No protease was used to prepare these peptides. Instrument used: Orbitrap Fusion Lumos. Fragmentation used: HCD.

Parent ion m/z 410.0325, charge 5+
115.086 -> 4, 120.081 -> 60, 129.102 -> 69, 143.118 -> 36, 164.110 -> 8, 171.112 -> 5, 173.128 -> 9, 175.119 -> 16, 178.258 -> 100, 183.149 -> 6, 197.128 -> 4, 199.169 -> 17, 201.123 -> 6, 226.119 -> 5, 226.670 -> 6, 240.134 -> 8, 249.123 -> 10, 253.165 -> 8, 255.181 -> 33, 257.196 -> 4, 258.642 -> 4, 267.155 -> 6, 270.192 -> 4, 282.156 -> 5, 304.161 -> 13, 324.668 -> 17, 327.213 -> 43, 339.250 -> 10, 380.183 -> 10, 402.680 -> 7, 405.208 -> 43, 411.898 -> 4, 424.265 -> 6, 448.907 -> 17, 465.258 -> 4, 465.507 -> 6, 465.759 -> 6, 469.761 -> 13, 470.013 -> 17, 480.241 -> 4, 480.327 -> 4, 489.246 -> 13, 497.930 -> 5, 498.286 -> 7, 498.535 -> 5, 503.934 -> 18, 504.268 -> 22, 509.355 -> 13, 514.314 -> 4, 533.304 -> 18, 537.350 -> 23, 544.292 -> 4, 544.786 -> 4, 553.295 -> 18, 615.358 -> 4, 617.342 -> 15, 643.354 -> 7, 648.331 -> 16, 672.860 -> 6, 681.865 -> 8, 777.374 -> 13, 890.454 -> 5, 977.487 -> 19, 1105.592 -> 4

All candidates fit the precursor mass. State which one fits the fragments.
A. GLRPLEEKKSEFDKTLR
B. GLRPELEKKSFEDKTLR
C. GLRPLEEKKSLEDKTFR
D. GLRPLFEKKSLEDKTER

The answer is D.

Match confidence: very strong, 99%
Ions assigned:
120.081,F immonium
143.118,a(2)
164.110,b(3)(2+)
171.112,b(2)
173.128,internal-SL-CO
175.119,y(1)
201.123,internal-SL
257.196,internal-KK
258.642,y(4)-NH3(2+)
267.155,y(4)(2+)
270.192,internal-LR
304.161,y(2)
324.668,y(5)(2+)
327.213,b(3)
380.183,y(6)-H2O(2+)
405.208,y(3)
411.898,y(10)(3+)
424.265,b(4)
480.241,y(8)-H2O(2+)
480.327,internal-LRPL
489.246,y(8)(2+)
503.934,y(12)(3+)
504.268,y(12)(3+)+i
509.355,a(5)
514.314,internal-RPLF
533.304,y(4)
537.350,b(5)
544.292,y(9)-H2O(2+)
544.786,y(9)-NH3(2+)
553.295,y(9)(2+)
617.342,y(10)(2+)
648.331,y(5)
672.860,y(11)-H2O(2+)
681.865,y(11)(2+)
777.374,y(6)
890.454,y(7)
977.487,y(8)
1105.592,y(9)